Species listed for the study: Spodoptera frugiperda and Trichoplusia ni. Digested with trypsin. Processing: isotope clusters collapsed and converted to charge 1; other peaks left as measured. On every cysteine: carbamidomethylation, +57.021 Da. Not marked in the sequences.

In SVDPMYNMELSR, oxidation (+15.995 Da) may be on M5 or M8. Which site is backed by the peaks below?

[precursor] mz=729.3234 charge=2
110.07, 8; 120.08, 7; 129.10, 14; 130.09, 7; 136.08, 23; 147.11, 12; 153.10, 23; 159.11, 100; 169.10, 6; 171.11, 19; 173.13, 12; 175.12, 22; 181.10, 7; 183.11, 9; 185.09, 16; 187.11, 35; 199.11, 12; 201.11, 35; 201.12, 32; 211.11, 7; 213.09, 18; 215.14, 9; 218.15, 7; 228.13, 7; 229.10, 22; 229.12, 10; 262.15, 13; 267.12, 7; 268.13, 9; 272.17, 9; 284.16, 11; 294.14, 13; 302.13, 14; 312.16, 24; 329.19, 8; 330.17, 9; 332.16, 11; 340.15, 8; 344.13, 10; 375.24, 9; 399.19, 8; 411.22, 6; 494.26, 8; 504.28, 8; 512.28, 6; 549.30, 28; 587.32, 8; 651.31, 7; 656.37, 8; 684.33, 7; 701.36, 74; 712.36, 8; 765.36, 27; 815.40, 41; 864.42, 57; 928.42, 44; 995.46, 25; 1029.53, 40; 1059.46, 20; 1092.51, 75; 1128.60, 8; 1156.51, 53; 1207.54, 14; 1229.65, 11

Ion(s) y5 at 651.31, y6 at 765.36 and y7 at 928.42: match for M8, no match for M5. The modification is placed on M8, which gives SVDPMYNM[Oxidation]ELSR.

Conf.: 99%
Identified fragments: 136.08 imm. Y; 159.11 a2; 169.10 b2-H2O; 175.12 y1; 187.11 b2; 262.15 y2; 302.13 b3; 312.16 int VDP; 330.17 int ELS; 344.13 int DPM; 375.24 y3; 399.19 b4; 504.28 y4; 587.32 y5-CH4SO; 651.31 y5; 701.36 y6-CH4SO; 765.36 y6; 864.42 y7-CH4SO; 928.42 y7; 995.46 y8-CH4SO; 1059.46 y8; 1092.51 y9-CH4SO; 1156.51 y9; 1207.54 y10-CH4SO